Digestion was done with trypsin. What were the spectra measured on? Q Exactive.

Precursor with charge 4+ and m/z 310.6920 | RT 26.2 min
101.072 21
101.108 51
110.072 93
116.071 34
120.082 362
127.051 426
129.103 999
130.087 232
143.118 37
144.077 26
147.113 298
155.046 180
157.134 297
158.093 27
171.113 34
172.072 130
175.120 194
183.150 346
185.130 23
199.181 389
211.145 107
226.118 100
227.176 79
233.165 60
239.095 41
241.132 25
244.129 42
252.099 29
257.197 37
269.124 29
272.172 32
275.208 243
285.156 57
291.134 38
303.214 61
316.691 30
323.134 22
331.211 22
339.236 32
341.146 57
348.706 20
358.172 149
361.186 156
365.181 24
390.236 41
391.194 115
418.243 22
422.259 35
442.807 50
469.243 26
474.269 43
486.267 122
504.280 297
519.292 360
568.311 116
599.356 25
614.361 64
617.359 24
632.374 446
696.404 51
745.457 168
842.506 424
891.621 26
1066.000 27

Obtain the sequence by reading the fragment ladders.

Precursor m/z = 310.6920, charge = 4+, neutral mass = 1238.739 Da.

y fragments, read from the C-terminus, starting with one water and one proton (19.018):
y1 147.113: +128.095 = K
y2 275.208: +128.095 = K
y3 390.236: +115.028 = D
y4 504.280: +114.044 = N
y5 632.374: +128.094 = K
y6 745.457: +113.083 = L/I
y7 842.506: +97.049 = P
What is left from the last y ion to MH+: 397.24 = a gap (residues unknown)

Partial sequence: [gap 397.24]PLKNDKK. Read L as L or I.

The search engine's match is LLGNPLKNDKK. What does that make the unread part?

Gap 397.24 -> LLGN (397.233)
Its calculated mass is 1238.735 Da, and the precursor gives 1238.739.

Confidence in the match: 99%
What each peak is: 101.108 = imm K | 129.103 = y1-H2O | 130.087 = y1-NH3 | 147.113 = y1 | 199.181 = a2 | 227.176 = b2 | 244.129 = y4-NH3^2 | 257.197 = y2-H2O | 269.124 = internal GNP | 275.208 = y2 | 285.156 = internal LGN | 316.691 = y5^2 | 358.172 = internal KND | 390.236 = y3 | 474.269 = b9-H2O^2 | 486.267 = y4-H2O | 504.280 = y4 | 568.311 = internal PLKND | 614.361 = y5-H2O | 632.374 = y5 | 696.404 = internal PLKNDK | 745.457 = y6 | 842.506 = y7